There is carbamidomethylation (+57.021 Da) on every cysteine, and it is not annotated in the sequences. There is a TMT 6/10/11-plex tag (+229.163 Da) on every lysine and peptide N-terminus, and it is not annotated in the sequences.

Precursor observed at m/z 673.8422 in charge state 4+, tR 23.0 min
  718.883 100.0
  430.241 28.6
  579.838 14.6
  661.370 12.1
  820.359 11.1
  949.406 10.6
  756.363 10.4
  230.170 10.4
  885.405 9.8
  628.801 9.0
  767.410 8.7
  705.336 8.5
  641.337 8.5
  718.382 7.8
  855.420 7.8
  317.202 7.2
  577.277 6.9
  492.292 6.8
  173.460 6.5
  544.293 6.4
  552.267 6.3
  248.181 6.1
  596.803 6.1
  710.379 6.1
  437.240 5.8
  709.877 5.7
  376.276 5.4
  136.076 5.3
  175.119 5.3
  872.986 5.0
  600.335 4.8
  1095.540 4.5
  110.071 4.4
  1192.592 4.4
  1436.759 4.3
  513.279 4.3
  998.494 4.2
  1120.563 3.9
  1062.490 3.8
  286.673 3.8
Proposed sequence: SPWSNKYDPPLEDGAM[Oxidation]PSAR
Probability correct: 0.99
Other possibilities: none found
Mods: oxidation on M16
Chemical formula: C113[13C]8H184N28[15N]2O37S
Calculated mass: 2691.3368 Da
Error: +1.1 ppm
Share of listed intensity explained: 84%
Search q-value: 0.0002
Source protein: F-actin-capping protein subunit beta (CAPZB, P47756)
Observed mass: 2691.340 Da
Marked peaks: y1 175.119; y4 430.241; y5 577.277; y7 705.336; y8 820.359; y9 949.406; y10 1062.490; y12²⁺ 628.801; b1 317.202; b3 600.335; b6²⁺ 579.838; b7²⁺ 661.370; b8 1436.759; b8²⁺ 718.883; b9²⁺ 767.410; y5-CH4SO 513.279; y7-CH4SO 641.337; y8-CH4SO 756.363; y9-CH4SO 885.405; y10-CH4SO 998.494; y11-CH4SO 1095.540; y12-CH4SO 1192.592; y12-CH4SO²⁺ 596.803; b8-H2O²⁺ 709.877; int PPLE 437.240; int PPLED 552.267; immonium Y 136.076; cleaved tag 230.170; b8-H2O²⁺ 13C 710.379

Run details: Derived from Homo sapiens. Sample details: material: sperm from semen; clinical group: normal. The protease used was trypsin. How were the spectra acquired? On Orbitrap Fusion, using HCD.